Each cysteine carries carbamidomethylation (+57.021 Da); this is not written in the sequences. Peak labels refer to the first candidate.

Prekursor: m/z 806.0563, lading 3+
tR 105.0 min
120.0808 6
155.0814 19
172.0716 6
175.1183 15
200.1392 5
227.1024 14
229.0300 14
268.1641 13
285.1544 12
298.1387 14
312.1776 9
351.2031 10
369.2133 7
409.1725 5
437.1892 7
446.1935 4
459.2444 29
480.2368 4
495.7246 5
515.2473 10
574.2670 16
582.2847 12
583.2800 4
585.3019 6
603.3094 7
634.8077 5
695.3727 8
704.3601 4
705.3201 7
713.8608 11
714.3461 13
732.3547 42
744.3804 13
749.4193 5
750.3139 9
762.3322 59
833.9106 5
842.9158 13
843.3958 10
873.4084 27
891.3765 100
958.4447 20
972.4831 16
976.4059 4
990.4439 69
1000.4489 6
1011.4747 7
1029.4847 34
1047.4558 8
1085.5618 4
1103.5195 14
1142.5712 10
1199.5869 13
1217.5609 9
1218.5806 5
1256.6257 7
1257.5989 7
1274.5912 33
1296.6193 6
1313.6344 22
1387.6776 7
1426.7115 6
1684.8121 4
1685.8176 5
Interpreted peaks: Imm-F at 120.0808 | b_2 at 155.0814 | int(GN) at 172.0716 | y_1 at 175.1183 | int(EP) at 227.1024 | b_3 at 268.1641 | int(LGN) at 285.1544 | int(PEA) at 298.1387 | y_2 at 312.1776 | b_4-H2O at 351.2031 | b_4 at 369.2133 | y_7-H2O 2+ at 437.1892 | y_7 2+ at 446.1935 | y_3 at 459.2444 | y_8 2+ at 495.7246 | y_4 at 574.2670 | int(PEALGN) at 582.2847 | b_6-H2O at 585.3019 | b_6 at 603.3094 | a_7 at 704.3601 | y_5 at 705.3201 | b_7-H2O at 714.3461 | b_7 at 732.3547 | y_6 at 762.3322 | y_15-H2O 2+ at 833.9106 | y_15 2+ at 842.9158 | y_7 at 891.3765 | b_9 at 958.4447 | y_8 at 990.4439 | b_10-H2O at 1011.4747 | b_10 at 1029.4847 | y_9 at 1103.5195 | b_11 at 1142.5712 | b_12 at 1199.5869 | y_10 at 1217.5609 | y_11 at 1274.5912 | b_13-NH3 at 1296.6193 | b_13 at 1313.6344 | y_12 at 1387.6776 | b_14 at 1426.7115 | y_15 at 1684.8121 | y_15 iso1 at 1685.8176
Top candidate: PGLTSFEPEALGNLVEGMDFHR
Confidence: confident, 99%
Chemical formula: C107H162N28O34S
Error: -2.4 ppm
Explained intensity: 79%
Backbone bonds with an ion: 18 of 21
Source protein: Calcium/calmodulin-dependent protein kinase type II subunit beta (CAMK2B, Q13554)
Species: Homo sapiens
Measured neutral mass: 2415.147 Da
Peptide ends: one end was not made by the enzyme

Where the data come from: The analysed material came from Homo sapiens. Recorded for this sample: material: frontal cortex; clinical group: Alzheimer's disease. Digestion: trypsin. Fragmentation was carried out by HCD, with Orbitrap Eclipse as the instrument.